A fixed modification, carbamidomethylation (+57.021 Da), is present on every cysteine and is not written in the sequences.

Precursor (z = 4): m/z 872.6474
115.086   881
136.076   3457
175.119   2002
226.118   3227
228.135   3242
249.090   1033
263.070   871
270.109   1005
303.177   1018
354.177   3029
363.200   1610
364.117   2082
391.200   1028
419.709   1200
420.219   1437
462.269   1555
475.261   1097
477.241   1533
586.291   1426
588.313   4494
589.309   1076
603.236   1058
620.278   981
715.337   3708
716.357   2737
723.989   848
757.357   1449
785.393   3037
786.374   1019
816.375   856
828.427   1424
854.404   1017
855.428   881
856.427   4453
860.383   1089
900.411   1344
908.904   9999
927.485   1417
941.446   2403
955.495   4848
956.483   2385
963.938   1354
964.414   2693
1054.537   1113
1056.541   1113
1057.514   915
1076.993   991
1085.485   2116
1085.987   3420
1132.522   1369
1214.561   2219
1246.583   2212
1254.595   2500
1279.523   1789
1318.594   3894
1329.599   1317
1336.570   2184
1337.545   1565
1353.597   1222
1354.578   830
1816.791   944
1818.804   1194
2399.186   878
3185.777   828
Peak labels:
m/z 175.119: y1 +R
m/z 303.177: y2 +Q
m/z 475.261: y4 +TA
m/z 941.446: y8
m/z 1054.537: y9 +I
m/z 1214.561: y10 +C
m/z 1329.599: y11 +D
m/z 860.383: y15^2+
m/z 1816.791: y16 +P
m/z 908.904: y16^2+
m/z 1085.485: y19^2+ +PQQ
m/z 723.989: y19^3+
m/z 757.357: b7
m/z 856.427: b8 +V
m/z 955.495: b9 +V
m/z 1056.541: b10 +T
m/z 1318.594: b12 +M(ox)D
m/z 963.938: y17-18^2+
m/z 964.414: y17-17^2+
m/z 419.709: b8-18^2+
m/z 828.427: a8
m/z 270.109: PGD internal
m/z 354.177: PQQ internal
m/z 364.117: TM(ox)D internal
m/z 603.236: PGDFAD internal
m/z 1085.987: y19^2+ M+1
Possible peptides:
1. RPSNNTSVVTM(ox)DPQQPGDFADCISNQHTAQR - highly likely
Elemental formula: C141H223N47O53S2 | Calculated mass: 3486.5641 Da | Precursor mass error: -1.0 ppm | Intensity explained: 48% | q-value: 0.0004

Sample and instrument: The digest was prepared with trypsin. Mass spectrometer: Q Exactive. Fragmentation method: HCD.